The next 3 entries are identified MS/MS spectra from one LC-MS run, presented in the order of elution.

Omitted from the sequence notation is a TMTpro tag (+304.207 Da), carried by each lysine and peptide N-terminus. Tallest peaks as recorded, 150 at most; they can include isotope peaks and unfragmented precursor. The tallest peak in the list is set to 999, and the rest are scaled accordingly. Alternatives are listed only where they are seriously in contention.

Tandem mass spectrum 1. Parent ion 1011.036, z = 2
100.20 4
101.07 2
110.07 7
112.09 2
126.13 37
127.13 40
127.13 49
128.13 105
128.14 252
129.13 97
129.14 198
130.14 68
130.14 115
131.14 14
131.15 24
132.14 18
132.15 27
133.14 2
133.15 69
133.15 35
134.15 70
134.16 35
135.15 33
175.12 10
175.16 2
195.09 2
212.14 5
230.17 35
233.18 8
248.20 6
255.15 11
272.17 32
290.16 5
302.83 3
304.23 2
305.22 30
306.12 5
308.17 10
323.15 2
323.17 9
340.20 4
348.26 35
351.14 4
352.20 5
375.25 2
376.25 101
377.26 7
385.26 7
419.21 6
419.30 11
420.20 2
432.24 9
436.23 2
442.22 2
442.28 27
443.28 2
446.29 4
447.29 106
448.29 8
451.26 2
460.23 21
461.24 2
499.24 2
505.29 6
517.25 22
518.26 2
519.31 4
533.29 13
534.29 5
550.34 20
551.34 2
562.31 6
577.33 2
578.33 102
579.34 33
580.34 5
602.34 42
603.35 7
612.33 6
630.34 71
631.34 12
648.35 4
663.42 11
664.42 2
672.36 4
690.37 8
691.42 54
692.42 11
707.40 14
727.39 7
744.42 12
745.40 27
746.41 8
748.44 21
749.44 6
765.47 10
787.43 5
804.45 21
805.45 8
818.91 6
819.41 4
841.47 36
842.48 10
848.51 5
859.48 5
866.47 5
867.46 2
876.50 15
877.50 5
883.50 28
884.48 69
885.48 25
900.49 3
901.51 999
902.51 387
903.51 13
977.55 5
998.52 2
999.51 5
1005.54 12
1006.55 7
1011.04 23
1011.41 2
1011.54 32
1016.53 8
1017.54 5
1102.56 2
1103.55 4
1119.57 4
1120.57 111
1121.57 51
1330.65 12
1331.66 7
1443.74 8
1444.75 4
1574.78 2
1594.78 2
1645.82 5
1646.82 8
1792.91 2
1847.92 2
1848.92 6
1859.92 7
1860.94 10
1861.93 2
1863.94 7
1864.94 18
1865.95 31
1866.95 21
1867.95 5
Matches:
#1 AAMLGQEDPPQHGLPR (99%)
Theoretical neutral mass: 2020.0485 Da
Protein match: Fatty acid synthase (Fasn, P19096)
Organism: Mus musculus
Residues whose order the peaks leave open: Q11-H12
Fragment ions: 175.12 = y1, 272.17 = y2, 385.26 = y3, 442.28 = y4, 707.40 = y6, 804.45 = y7, 901.51 = y8, 451.26 = y8^2, 1016.53 = y9, 1330.65 = y12, 1443.74 = y13, 1574.78 = y14, 1645.82 = y15, 376.25 = b1, 447.29 = b2, 578.33 = b3, 691.42 = b4, 748.44 = b5, 876.50 = b6, 1005.54 = b7, 1120.57 = b8, 818.91 = b13^2, 255.15 = y2-NH3, 562.31 = y5-NH3, 690.37 = y6-NH3, 787.43 = y7-NH3, 884.48 = y8-NH3, 998.52 = y9-H2O, 999.51 = y9-NH3, 1102.56 = b8-H2O, 1103.55 = b8-NH3, 348.26 = a1, 419.30 = a2, 550.34 = a3, 663.42 = a4, 848.51 = a6, 977.55 = a7, 1011.04 = precursor^2, 195.09 = int. HG, 308.17 = int. HGL, 323.15 = int. QHG, 323.17 = int. PPQ, 420.20 = int. PQHG, 436.23 = int. QHGL, 460.23 = int. PPQH, 517.25 = int. PPQHG, 533.29 = int. PQHGL, 630.34 = int. PPQHGL, 101.07 = Q immonium, 110.07 = H immonium, 112.09 = R-NH3 immonium, 305.22 = tag ion, 126.13 = reporter, 127.13 = reporter, 127.13 = reporter, 128.13 = reporter, 128.14 = reporter, 129.13 = reporter, 129.14 = reporter, 130.14 = reporter, 130.14 = reporter, 131.14 = reporter, 131.15 = reporter, 132.14 = reporter, 132.15 = reporter, 133.14 = reporter, 133.15 = reporter, 133.15 = reporter, 134.15 = reporter, 134.16 = reporter, 135.15 = reporter, 377.26 = b1 iso1, 443.28 = y4 iso1, 448.29 = b2 iso1, 461.24 = int. PPQH iso1, 518.26 = int. PPQHG iso1, 534.29 = int. PQHGL iso1, 551.34 = a3 iso1, 579.34 = b3 iso1, 580.34 = b3 iso2, 631.34 = int. PPQHGL iso1, 664.42 = a4 iso1, 692.42 = b4 iso1, 749.44 = b5 iso1, 805.45 = y7 iso1, 819.41 = b13^2 iso1, 877.50 = b6 iso1, 885.48 = y8-NH3 iso1, 902.51 = y8 iso1, 903.51 = y8 iso2, 1006.55 = b7 iso1, 1011.54 = precursor^2 iso1, 1017.54 = y9 iso1, 1121.57 = b8 iso1, 1331.66 = y12 iso1, 1444.75 = y13 iso1, 1646.82 = y15 iso1

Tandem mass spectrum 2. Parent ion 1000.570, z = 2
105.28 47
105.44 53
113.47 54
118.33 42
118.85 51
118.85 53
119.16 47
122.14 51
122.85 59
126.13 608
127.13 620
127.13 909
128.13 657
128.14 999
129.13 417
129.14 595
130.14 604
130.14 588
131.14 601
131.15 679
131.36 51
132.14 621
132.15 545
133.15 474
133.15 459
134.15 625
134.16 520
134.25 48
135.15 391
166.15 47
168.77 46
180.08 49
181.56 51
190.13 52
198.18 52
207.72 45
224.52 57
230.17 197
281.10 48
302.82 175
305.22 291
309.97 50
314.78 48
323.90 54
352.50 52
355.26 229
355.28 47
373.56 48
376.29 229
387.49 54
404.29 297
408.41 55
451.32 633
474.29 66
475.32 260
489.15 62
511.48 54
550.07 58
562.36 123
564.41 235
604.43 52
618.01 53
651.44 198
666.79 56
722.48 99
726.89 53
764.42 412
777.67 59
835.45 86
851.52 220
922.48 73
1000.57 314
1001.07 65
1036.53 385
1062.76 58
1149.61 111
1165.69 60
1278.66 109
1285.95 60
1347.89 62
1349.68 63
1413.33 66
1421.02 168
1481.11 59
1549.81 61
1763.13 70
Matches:
#1 VASSDASNIEASIK (99%)
Theoretical neutral mass: 1999.1083 Da
Residues whose order the peaks leave open: S4-D5
Fragment ions: 451.32 = y1, 564.41 = y2, 651.44 = y3, 722.48 = y4, 851.52 = y5, 1165.69 = y8, 404.29 = b1, 475.32 = b2, 562.36 = b3, 764.42 = b5, 835.45 = b6, 922.48 = b7, 1036.53 = b8, 1149.61 = b9, 1278.66 = b10, 1549.81 = b13, 376.29 = a1, 1000.57 = precursor^2, 305.22 = tag ion, 126.13 = reporter, 127.13 = reporter, 127.13 = reporter, 128.13 = reporter, 128.14 = reporter, 129.13 = reporter, 129.14 = reporter, 130.14 = reporter, 130.14 = reporter, 131.14 = reporter, 131.15 = reporter, 132.14 = reporter, 132.15 = reporter, 133.15 = reporter, 133.15 = reporter, 134.15 = reporter, 134.16 = reporter, 135.15 = reporter, 1001.07 = precursor^2 iso1

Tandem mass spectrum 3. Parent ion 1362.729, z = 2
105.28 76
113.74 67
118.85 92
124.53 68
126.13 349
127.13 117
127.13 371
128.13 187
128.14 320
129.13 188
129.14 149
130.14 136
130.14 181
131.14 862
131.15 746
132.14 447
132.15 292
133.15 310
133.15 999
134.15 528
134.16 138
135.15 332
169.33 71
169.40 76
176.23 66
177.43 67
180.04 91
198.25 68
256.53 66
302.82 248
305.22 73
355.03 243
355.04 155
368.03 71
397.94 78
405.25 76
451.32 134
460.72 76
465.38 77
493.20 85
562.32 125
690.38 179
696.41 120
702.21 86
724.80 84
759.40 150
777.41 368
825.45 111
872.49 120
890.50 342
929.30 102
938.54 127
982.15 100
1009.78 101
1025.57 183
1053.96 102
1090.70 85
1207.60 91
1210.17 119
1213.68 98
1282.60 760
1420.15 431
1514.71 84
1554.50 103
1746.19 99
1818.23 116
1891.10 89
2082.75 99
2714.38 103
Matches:
#1 QEQSLPIDENQLSLEMNK (99%)
Theoretical neutral mass: 2723.4297 Da
Protein match: Neprilysin (Mme, Q61391)
Organism: Mus musculus
Residues whose order the peaks leave open: Q1-E2, P6-L12, M16-N17
Fragment ions: 451.32 = y1, 696.41 = y3, 825.45 = y4, 938.54 = y5, 1025.57 = y6, 562.32 = b2, 690.38 = b3, 777.41 = b4, 890.50 = b5, 759.40 = b4-H2O, 872.49 = b5-H2O, 305.22 = tag ion, 126.13 = reporter, 127.13 = reporter, 127.13 = reporter, 128.13 = reporter, 128.14 = reporter, 129.13 = reporter, 129.14 = reporter, 130.14 = reporter, 130.14 = reporter, 131.14 = reporter, 131.15 = reporter, 132.14 = reporter, 132.15 = reporter, 133.15 = reporter, 133.15 = reporter, 134.15 = reporter, 134.16 = reporter, 135.15 = reporter

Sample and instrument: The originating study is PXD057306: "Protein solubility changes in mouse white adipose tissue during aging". The sample was taken from Mus musculus. Sample details: run type: fraction series; material: white adipose tissue; fraction: basic pH reverse phase fraction 26. Protease used: trypsin. For these measurements the instrument was Q Exactive HF and fragmentation was done by HCD.